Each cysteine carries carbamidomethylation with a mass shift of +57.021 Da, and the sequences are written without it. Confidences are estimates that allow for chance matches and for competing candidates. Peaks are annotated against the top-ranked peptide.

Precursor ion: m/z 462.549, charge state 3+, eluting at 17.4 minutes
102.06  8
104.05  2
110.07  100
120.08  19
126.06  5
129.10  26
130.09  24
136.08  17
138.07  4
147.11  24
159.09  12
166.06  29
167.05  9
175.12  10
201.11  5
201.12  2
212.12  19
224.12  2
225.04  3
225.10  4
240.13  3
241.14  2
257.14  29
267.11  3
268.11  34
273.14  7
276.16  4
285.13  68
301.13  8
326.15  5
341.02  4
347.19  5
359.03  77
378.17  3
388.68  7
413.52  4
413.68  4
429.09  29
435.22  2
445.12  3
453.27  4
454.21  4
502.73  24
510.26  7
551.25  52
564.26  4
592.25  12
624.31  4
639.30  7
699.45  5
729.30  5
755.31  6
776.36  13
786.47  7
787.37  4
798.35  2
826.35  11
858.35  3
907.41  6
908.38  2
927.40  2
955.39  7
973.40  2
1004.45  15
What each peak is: 147.11 is y1 | 276.16 is y2 | 347.19 is y3 | 510.26 is y4 | 639.30 is y5 | 776.36 is y6 | 388.68 is y6 2+ | 454.21 is y7 2+ | 1004.45 is y8 | 502.73 is y8 2+ | 551.25 is y9 2+ | 413.52 is y10 3+ | 285.13 is b2 | 129.10 is y1-H2O | 130.09 is y1-NH3 | 257.14 is a2 | 267.11 is int HE | 326.15 is int PPM | 592.25 is int PPMHE | 729.30 is int PMHEYA | 755.31 is int PPMHEY | 102.06 is immonium E | 104.05 is immonium M | 110.07 is immonium H | 120.08 is immonium F | 136.08 is immonium Y
Best hit: FHPPMHEYAEK
Probability: 99%
Also possible: none
Modifications: none
Elemental formula: C64H88N16O17S
Monoisotopic mass: 1384.6234 Da
Matched intensity: 59%
Backbone bonds with an ion: 10 of 10
From protein: Alanine--glyoxylate aminotransferase 2, mitochondrial (AGXT2, Q9BYV1)
Organism: Homo sapiens
Observed mass: 1384.625 Da
Stretches of unproven order: none

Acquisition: The sample under study is from Homo sapiens. The fragments were produced by HCD.